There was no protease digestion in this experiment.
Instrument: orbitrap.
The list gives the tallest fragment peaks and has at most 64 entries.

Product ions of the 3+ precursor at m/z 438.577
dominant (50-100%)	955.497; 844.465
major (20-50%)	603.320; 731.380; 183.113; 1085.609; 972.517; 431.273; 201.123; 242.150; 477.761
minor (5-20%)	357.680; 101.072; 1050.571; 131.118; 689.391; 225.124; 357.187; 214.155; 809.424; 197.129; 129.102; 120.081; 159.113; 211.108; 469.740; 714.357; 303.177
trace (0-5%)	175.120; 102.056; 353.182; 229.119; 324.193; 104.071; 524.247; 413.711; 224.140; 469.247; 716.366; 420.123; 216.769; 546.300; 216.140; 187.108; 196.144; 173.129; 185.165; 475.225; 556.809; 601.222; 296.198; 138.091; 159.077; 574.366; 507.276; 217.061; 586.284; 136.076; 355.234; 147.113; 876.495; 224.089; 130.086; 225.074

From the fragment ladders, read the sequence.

A precursor at m/z 438.577 with charge 3+ means a neutral mass of 1312.709 Da.

For the y series, read from the C-terminus and start from water plus a proton (19.018):
y1 147.113: +128.095 = K
y3 431.273: +284.160 = possibly Q + R
y4 546.300: +115.027 = D
y5 603.320: +57.020 = G
y6 731.380: +128.060 = Q
y7 844.465: +113.085 = L/I
y8 972.517: +128.052 = Q
y9 1085.609: +113.092 = L/I
Gap between the last y ion and the whole peptide (MH+): 228.11 = possibly D + L/I, or E + V, or M + P

Reading, N- to C-terminus: {228.11}LQLQGD{284.160}K (unresolved stretches are given as masses). L is written for L/I.

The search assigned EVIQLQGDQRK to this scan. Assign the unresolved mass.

The gap of 228.11 is EV, calculated 228.111.
The gap of 284.160 is QR, calculated 284.160.
Calculated mass 1312.710 Da; observed 1312.709 Da.

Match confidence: 0.99
Peaks accounted for: 101.072 = immonium Q, 102.056 = a1, 129.102 = y1-H2O, 130.086 = y1-NH3, 147.113 = y1, 201.123 = a2, 211.108 = b2-H2O, 214.155 = int. IQ-CO, 216.140 = y3++, 229.119 = b2, 242.150 = int. IQ, 324.193 = b3-H2O, 355.234 = int. IQL, 357.187 = y6-H2O++, 357.680 = y6-NH3++, 431.273 = y3, 477.761 = y8-H2O++, 546.300 = y4, 603.320 = y5, 714.357 = y6-NH3, 731.380 = y6, 844.465 = y7, 955.497 = y8-NH3, 972.517 = y8, 1085.609 = y9